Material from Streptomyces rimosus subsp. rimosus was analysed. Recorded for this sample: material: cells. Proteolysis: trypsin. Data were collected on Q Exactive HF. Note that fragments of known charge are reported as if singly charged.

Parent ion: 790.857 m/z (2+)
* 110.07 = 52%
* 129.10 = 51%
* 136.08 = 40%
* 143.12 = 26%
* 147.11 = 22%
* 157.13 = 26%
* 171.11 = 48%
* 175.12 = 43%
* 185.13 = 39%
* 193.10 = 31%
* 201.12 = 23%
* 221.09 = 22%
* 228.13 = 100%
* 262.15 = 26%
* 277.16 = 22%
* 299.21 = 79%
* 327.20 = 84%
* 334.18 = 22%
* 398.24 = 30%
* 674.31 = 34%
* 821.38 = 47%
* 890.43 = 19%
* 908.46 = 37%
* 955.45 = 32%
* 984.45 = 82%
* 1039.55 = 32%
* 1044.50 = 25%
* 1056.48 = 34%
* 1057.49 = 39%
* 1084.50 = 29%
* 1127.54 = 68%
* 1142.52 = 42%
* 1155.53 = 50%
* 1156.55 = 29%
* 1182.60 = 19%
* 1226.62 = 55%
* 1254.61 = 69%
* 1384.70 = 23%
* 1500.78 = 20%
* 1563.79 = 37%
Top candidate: LGAGEQPHGDGNADSR, probability 60%
Precursor neutral mass: 1579.699 Da
Marked peaks: 175.12 (y1) | 262.15 (y2) | 171.11 (b2) | 143.12 (a2) | 110.07 (H immonium)